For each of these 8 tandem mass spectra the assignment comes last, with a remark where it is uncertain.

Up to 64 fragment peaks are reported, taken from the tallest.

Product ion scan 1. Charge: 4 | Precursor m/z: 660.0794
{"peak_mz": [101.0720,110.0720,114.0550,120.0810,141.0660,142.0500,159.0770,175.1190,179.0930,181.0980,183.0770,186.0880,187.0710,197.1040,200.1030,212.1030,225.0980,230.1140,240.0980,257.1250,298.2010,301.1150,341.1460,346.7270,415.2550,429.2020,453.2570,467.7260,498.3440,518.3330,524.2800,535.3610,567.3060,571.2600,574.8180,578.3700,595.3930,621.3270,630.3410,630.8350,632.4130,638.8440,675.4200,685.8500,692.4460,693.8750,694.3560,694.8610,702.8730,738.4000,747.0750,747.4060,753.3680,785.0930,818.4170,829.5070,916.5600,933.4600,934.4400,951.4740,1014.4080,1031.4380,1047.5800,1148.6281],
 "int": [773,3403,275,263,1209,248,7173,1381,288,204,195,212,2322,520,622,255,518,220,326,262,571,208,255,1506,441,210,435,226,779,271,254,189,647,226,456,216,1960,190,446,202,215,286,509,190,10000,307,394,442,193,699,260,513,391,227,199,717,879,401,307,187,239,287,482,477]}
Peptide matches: {"DANGGRIS(ph)PTLAQQTMSHPPPLLR": "highly likely"}
Elemental formula: C109H182N35O37PS
Bond coverage: 13 of 23
Organism: Neurospora crassa
Precursor neutral mass: 2636.288 Da
Residues whose order the peaks leave open: D1-A2, G4-R6, I7-L11, M16-S17, P21-L23
Identified fragments:
ion	m/z
y6	692.4460
a2	159.0770
H immonium	110.0720
b2	187.0710
y5	595.3930
y6²⁺	346.7270
y1	175.1190
y4	498.3440
Q immonium	101.0720
y7	829.5070
y13²⁺	738.4000
AQ internal	200.1030
y5²⁺	298.2010
SH-CO internal	197.1040
SH internal	225.0980
y6-NH3	675.4200
y9	1047.5800
y10	1148.6281
y10²⁺	574.8180
y12-NH3²⁺ iso1	694.8610
y7²⁺	415.2550
y12-NH3²⁺	694.3560
b8-H3PO4	753.3680
y12-H2O²⁺	693.8750
b10-H2O	1031.4380
y11²⁺	638.8440
PPPLL internal	518.3330
QQ internal	257.1250
QT-H2O internal	212.1030
b6	571.2600
QT internal	230.1140
y5-NH3	578.3700
AN internal	186.0880
b3	301.1150
y12²⁺	702.8730
b10-H3PO4	951.4740

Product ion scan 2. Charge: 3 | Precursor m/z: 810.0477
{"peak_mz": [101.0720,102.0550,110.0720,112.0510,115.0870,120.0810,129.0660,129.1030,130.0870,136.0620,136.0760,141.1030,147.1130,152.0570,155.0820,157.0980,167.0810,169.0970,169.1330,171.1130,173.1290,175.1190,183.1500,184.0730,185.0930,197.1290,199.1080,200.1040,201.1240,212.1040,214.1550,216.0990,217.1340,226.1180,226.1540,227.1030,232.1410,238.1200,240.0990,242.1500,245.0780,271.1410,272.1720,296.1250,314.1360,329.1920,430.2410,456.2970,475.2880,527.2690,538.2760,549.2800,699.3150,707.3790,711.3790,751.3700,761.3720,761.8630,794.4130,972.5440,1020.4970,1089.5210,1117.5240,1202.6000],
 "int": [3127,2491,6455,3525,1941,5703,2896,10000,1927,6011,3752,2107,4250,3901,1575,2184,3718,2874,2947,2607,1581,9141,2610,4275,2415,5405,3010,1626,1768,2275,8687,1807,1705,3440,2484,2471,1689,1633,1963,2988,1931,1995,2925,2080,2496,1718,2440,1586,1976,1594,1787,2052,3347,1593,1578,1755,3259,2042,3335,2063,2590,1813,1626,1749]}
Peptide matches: {"QIPTDSSQSAILS(ph)PESTMGTGLK": "more likely than not"}
Precursor neutral mass: 2427.121 Da
Identified fragments:
ion	m/z
y1-H2O	129.1030
a2	214.1550
y1	147.1130
y8	794.4130
a1	101.0720
b2	242.1500
y10	1020.4970
E immonium	102.0550
y5	475.2880
y1-NH3	130.0870
y11-H3PO4	1089.5210
y4-NH3²⁺	201.1240
y12-H3PO4	1202.6000
y7	707.3790

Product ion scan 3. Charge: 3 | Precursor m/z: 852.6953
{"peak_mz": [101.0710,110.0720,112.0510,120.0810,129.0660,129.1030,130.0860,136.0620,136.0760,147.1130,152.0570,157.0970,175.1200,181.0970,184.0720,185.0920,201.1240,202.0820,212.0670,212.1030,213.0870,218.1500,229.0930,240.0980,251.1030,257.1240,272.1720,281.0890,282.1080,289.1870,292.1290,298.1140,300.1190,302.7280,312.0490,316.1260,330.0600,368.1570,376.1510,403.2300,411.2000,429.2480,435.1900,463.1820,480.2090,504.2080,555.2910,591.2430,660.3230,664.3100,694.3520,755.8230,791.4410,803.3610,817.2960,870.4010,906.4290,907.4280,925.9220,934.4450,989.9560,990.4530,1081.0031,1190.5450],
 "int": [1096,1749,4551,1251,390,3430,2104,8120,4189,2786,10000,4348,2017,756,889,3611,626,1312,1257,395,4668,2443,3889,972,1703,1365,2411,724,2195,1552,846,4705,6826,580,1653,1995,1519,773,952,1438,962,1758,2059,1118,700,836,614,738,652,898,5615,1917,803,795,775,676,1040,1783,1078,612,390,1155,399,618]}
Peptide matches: {"SPDYQQQYESTRS(ph)PDYQNAAK": "more likely than not", "SPDYQQQYES(ph)TRSPDYQNAAK": "less likely", "SPDYQQQYEST(ph)RSPDYQNAAK": "less likely"}
Positional isomers that this scan does not fully resolve.
Organism: Neurospora crassa
Precursor neutral mass: 2555.064 Da
Identified fragments (first sequence):
ion	m/z
b3	300.1190
y6	694.3520
a2	157.0970
Y immonium	136.0760
b2	185.0920
y1-H2O	129.1030
y1	147.1130
y2	218.1500
b3-H2O	282.1080
y1-NH3	130.0860
a4	435.1900
y3	289.1870
y4	403.2300
NAA internal	257.1240
b4	463.1820
Q immonium	101.0710
y8	906.4290
PDY internal	376.1510
PDYQ internal	504.2080
b5	591.2430
y15-H3PO4²⁺	870.4010
y12-H3PO4²⁺	660.3230
y2-NH3	201.1240

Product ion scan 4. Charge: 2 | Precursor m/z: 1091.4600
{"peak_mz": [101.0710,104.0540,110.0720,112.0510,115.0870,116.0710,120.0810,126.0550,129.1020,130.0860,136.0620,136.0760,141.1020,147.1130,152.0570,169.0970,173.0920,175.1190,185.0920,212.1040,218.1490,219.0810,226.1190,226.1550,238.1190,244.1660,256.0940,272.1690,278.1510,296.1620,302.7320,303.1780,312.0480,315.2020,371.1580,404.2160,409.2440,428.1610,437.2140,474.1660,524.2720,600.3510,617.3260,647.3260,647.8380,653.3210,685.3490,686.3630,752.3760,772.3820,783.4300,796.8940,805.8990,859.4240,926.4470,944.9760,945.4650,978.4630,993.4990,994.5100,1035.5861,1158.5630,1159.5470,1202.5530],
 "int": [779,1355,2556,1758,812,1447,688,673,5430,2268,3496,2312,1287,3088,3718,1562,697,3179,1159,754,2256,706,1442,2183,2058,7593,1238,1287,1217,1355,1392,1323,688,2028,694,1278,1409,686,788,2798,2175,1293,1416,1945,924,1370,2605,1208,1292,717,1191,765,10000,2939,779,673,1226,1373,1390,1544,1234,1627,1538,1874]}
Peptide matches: {"SMS(ph)ADPPTIDEVSSPSADAPK": "about even", "S(ph)MSADPPTIDEVSSPSADAPK": "less likely"}
Positional isomers that this scan does not fully resolve.
Organism: Neurospora crassa
Precursor neutral mass: 2180.905 Da
Identified fragments (first sequence):
ion	m/z
y16²⁺	805.8990
y2	244.1660
y1-H2O	129.1020
y1	147.1130
y9	859.4240
b5-H3PO4	474.1660
y7	685.3490
y1-NH3	130.0860
y2-H2O	226.1550
PPTID internal	524.2720
y3	315.2020
y12	1202.5530
PPTI internal	409.2440
M immonium	104.0540
PPT internal	296.1620
PPT-H2O internal	278.1510
y16-H2O²⁺	796.8940
y8	772.3820
b2	219.0810
PSAD internal	371.1580

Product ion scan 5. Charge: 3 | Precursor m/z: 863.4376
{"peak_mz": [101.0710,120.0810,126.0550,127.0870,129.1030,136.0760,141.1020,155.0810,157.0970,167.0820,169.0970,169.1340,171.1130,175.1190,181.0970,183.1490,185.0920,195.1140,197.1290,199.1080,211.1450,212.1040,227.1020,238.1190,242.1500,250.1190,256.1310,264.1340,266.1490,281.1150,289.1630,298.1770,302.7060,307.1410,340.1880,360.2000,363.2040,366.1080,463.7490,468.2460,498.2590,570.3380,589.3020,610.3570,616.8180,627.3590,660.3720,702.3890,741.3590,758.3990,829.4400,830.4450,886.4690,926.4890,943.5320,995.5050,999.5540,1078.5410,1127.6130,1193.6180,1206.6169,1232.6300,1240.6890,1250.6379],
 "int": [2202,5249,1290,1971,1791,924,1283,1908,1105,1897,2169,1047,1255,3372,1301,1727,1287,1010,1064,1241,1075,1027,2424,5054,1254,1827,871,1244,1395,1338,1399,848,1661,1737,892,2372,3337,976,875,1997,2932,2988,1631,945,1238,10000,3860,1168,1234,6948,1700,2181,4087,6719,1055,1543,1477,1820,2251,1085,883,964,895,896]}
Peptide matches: {"LPSPPPAPEIQIGPTS(ph)PAMGPIANR": "almost certain"}
Elemental formula: C112H183N30O36PS
Bond coverage: 15 of 24
Organism: Neurospora crassa
Precursor neutral mass: 2587.291 Da
Residues whose order the peaks leave open: L1-P2, P4-A7, P8-E9, G13-S16, P21-I22
Identified fragments:
ion	m/z
y6	627.3590
y7	758.3990
y9	926.4890
GPT-H2O internal	238.1190
b9	886.4690
b7	660.3720
y1	175.1190
PPPA internal	363.2040
y5	570.3380
y10-H3PO4²⁺	498.2590
PE internal	227.1020
y3	360.2000
b11	1127.6130
Q immonium	101.0710
PA internal	169.0970
PEIQ internal	468.2460
GP-CO internal	127.0870
GP internal	155.0810
PS-H2O internal	167.0820
a2	183.1490
y8	829.4400
PPPAPE internal	589.3020
y10-H3PO4	995.5050
b10	999.5540
y2	289.1630
PPA internal	266.1490
PT-H2O internal	181.0970
PS internal	185.0920
PA-CO internal	141.1020
IG internal	171.1130
IQ internal	242.1500
PT internal	199.1080
PS-CO internal	157.0970
y12-H3PO4	1193.6180
b2	211.1450
PP internal	195.1140
PTS(ph) internal	366.1080
y13-H3PO4	1250.6379
b12	1240.6890
PEI internal	340.1880
y9²⁺	463.7490
GPT internal	256.1310
b3	298.1770

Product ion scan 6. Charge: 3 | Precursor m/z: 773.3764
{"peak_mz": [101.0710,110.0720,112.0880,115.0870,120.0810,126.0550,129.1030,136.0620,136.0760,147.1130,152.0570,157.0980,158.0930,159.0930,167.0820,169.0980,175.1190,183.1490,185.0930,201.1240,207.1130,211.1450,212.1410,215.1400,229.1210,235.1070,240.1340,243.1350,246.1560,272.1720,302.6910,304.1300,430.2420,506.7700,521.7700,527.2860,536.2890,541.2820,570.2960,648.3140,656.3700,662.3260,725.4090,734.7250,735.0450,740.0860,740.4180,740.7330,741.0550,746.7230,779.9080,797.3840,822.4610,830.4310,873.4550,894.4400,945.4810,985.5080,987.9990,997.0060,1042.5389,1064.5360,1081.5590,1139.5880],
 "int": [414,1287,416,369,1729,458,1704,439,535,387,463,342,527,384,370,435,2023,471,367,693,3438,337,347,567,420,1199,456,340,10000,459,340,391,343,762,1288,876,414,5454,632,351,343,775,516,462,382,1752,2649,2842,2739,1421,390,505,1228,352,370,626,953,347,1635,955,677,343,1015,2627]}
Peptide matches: {"SFSSPRPPRS(ph)PPPTVTWDAR": "highly likely"}
Elemental formula: C100H153N30O32P
Bond coverage: 9 of 19
Organism: Neurospora crassa
Precursor neutral mass: 2317.107 Da
Residues whose order the peaks leave open: S1-F2, S3-R6, P7-R9, P13-V15, T16-D18
Identified fragments:
ion	m/z
y2	246.1560
b10-H3PO4²⁺	541.2820
a2	207.1130
y10	1139.5880
y1	175.1190
F immonium	120.0810
b18-H3PO4²⁺	987.9990
y9²⁺	521.7700
b2	235.1070
b10-H3PO4	1081.5590
y8	945.4810
b6	662.3260
b9²⁺	506.7700
TV internal	201.1240
y9	1042.5389
y10²⁺	570.2960
y1-NH3	158.0930
R-NH3 immonium	112.0880
b3-H2O	304.1300
y14-H3PO4²⁺	779.9080
W immonium	159.0930
SP-H2O internal	167.0820
SP internal	185.0930
y5	648.3140
SP-CO internal	157.0980

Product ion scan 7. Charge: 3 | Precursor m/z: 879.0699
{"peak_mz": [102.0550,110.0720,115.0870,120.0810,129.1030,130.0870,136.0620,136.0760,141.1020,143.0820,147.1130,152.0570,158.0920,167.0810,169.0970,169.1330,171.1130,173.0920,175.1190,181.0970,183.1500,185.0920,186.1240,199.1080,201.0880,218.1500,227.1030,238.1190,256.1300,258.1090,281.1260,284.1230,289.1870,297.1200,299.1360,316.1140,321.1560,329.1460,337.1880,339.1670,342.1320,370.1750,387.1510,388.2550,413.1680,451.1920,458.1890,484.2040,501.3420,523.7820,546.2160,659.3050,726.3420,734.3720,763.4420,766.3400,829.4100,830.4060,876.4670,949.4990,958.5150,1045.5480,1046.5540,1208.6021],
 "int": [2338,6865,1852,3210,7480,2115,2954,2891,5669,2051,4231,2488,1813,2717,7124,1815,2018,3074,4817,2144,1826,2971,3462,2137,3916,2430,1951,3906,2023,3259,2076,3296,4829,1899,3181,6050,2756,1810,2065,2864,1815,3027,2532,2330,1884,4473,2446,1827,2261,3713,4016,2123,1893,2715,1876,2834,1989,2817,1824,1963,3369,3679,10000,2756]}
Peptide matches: {"AEDAAAS(ph)PAPASTPSNAPADFDLVAAK": "more likely than not", "AEDAAASPAPAST(ph)PSNAPADFDLVAAK": "less likely", "AEDAAASPAPASTPS(ph)NAPADFDLVAAK": "less likely"}
Positional isomers that this scan does not fully resolve.
Organism: Neurospora crassa
Precursor neutral mass: 2634.188 Da
Identified fragments (first sequence):
ion	m/z
y10	1046.5540
y1-H2O	129.1030
b3	316.1140
y3	289.1870
y1	147.1130
PADFD internal	546.2160
b2	201.0880
PAS-H2O internal	238.1190
y10²⁺	523.7820
PAD internal	284.1230
DAA internal	258.1090
F immonium	120.0810
PSN internal	299.1360
a2	173.0920
PSNA internal	370.1750
b9-H3PO4	766.3400
b4	387.1510
b5	458.1890
y2	218.1500
E immonium	102.0550
y4	388.2550
y5	501.3420
PADFDL internal	659.3050
y1-NH3	130.0870
PSN-H2O internal	281.1260
PAPA internal	337.1880
PAS internal	256.1300
y17-NH3²⁺	829.4100
y9	949.4990
y7	763.4420
DAAA internal	329.1460

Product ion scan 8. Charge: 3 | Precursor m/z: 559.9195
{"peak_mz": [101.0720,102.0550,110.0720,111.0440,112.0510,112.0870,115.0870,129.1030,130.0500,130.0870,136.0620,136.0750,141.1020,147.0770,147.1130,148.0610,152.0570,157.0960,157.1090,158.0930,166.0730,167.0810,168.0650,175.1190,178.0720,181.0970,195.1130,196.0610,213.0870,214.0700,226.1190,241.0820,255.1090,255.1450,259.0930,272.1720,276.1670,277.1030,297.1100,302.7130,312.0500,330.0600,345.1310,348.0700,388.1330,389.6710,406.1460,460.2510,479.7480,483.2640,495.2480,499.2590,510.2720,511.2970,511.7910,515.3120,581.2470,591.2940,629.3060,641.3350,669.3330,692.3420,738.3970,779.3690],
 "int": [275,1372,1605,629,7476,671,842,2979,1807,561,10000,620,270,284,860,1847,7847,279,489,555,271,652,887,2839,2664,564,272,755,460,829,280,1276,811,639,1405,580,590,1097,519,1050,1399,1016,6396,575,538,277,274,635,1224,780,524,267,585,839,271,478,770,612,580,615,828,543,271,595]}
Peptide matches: {"RKS(ph)MNTTSTMTSPR": "less likely", "RKSMNT(ph)TSTMTSPR": "less likely", "RKSMNTT(ph)STMTSPR": "less likely"}
Positional isomers that this scan does not fully resolve.
Organism: Neurospora crassa
Precursor neutral mass: 1676.737 Da
Identified fragments (first sequence):
ion	m/z
y1	175.1190
R-NH3 immonium	112.0870
y2-NH3	255.1450
y4	460.2510
y5	591.2940
y7	779.3690
y2	272.1720
y1-NH3	158.0930
y6	692.3420
b9-H3PO4²⁺	495.2480
y1-H2O	157.1090

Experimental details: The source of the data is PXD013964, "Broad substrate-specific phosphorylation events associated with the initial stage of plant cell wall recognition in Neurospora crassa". Sample organism: Neurospora crassa. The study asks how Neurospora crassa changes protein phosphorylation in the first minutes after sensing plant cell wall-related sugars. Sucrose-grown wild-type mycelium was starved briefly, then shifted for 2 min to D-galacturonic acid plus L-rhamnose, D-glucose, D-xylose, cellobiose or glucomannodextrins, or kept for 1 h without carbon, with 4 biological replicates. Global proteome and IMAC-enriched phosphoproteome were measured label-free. Digestion protease: trypsin. Spectra were acquired on Q Exactive.